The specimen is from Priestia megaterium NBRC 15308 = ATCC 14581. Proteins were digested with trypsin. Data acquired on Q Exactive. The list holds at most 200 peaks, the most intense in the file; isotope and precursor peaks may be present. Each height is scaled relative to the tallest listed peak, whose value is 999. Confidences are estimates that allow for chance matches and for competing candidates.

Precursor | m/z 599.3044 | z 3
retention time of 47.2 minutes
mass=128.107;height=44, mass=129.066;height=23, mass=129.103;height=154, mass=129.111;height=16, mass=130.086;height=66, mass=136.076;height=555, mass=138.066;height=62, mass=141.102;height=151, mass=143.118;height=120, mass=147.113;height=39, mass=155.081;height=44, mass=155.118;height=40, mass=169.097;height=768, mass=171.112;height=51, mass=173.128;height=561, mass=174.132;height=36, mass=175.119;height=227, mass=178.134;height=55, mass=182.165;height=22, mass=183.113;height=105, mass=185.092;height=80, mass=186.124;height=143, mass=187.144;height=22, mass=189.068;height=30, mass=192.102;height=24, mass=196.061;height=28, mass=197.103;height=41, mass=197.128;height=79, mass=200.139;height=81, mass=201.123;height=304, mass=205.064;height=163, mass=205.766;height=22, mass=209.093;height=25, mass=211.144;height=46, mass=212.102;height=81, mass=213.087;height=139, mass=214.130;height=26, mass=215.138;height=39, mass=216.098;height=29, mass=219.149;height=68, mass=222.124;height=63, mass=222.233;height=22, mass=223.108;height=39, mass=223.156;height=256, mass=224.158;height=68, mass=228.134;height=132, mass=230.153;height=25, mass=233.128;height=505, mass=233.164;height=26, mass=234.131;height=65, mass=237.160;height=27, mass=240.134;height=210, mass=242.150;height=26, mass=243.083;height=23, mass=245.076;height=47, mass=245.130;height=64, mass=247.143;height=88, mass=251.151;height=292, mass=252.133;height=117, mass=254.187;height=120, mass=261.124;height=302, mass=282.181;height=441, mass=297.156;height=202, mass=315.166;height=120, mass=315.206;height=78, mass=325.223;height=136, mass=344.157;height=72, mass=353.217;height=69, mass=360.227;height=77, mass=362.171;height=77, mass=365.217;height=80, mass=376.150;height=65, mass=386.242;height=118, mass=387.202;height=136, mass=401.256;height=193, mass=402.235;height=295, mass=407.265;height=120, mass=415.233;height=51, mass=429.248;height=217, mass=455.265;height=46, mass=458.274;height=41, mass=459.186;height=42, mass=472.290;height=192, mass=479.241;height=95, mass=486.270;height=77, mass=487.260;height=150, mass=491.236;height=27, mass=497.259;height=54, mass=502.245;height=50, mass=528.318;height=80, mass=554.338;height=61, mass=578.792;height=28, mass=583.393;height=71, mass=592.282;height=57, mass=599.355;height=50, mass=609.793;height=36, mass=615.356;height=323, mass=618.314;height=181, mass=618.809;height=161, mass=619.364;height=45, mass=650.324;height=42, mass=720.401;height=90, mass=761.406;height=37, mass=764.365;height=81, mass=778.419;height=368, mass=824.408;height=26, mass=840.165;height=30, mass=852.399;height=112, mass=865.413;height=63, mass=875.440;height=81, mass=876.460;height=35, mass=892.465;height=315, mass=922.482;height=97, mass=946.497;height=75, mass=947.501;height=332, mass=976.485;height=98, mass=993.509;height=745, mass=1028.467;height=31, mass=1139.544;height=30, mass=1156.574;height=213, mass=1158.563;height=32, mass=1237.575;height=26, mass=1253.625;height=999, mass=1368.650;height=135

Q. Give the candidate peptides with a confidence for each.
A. GGISIDPYTNYGRPGTK
Chance of being right: 99%

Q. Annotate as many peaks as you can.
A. 129.103 -> y1-H2O; 130.086 -> y1-NH3; 136.076 -> immonium Y; 147.113 -> y1; 200.139 -> a3; 228.134 -> b3; 230.153 -> y2-H2O; 297.156 -> b4-H2O; 315.166 -> b4; 344.157 -> int(PYT-H2O); 362.171 -> int(PYT); 376.150 -> int(DPY); 402.235 -> y4; 491.236 -> int(NYGR); 497.259 -> y9(2+); 578.792 -> y10(2+); 615.356 -> y6; 618.314 -> y11-H2O(2+); 778.419 -> y7; 875.440 -> y8-NH3; 892.465 -> y8; 976.485 -> y9-NH3; 993.509 -> y9; 1139.544 -> y10-NH3; 1156.574 -> y10; 1253.625 -> y11; 1368.650 -> y12

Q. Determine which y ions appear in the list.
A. y1, y4, y6, y7, y8, y9, y10, y11 and y12.

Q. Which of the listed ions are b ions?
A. b3 and b4.

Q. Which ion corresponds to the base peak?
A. The m/z 1253.625 peak is y11, meaning the last 11 residues (PYTNYGRPGTK), charge 1+.